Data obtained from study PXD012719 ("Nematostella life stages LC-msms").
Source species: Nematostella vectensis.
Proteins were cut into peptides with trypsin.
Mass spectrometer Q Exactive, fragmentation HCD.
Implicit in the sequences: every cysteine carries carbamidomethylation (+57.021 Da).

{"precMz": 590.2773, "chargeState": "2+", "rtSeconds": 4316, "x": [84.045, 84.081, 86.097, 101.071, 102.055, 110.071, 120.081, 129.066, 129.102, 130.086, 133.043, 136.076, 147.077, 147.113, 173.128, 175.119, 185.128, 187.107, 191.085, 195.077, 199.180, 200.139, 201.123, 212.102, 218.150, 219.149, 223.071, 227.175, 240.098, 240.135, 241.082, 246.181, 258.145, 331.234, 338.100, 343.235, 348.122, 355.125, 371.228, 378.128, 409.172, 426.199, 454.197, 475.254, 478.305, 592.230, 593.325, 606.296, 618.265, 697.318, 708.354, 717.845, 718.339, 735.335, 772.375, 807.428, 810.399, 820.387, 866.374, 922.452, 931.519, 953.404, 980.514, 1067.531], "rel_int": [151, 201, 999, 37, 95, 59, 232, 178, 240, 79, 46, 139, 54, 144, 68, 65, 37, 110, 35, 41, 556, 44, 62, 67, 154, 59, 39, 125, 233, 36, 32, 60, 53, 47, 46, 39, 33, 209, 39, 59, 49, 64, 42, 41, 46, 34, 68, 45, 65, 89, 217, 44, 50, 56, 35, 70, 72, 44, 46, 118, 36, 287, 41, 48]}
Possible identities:
1. EQDVDDFIAK (prob. 99%)
Mods: none
Formula: C51H78N12O20
Mass error: -4.6 ppm
Matched intensity: 54%
Protein match: N-acetylgalactosamine kinase (NEMVEDRAFT_v1g197607, A7RIH5)
Protein's organism: Nematostella vectensis
Residues whose order the peaks leave open: E1-Q2
Fragment matches: 147.113 = y1, 218.150 = y2, 331.234 = y3, 478.305 = y4, 593.325 = y5, 708.354 = y6, 807.428 = y7, 922.452 = y8, 129.102 = y1-H2O, 130.086 = y1-NH3, 200.139 = y2-H2O, 201.123 = y2-NH3, 240.098 = b2-H2O, 241.082 = b2-NH3, 355.125 = b3-H2O, 454.197 = b4-H2O, 102.055 = a1, 185.128 = int(IA), 378.128 = int(DDF), 84.045 = imm(E-H2O), 84.081 = imm(K-NH3), 86.097 = imm(L/I), 101.071 = imm(Q), 120.081 = imm(F)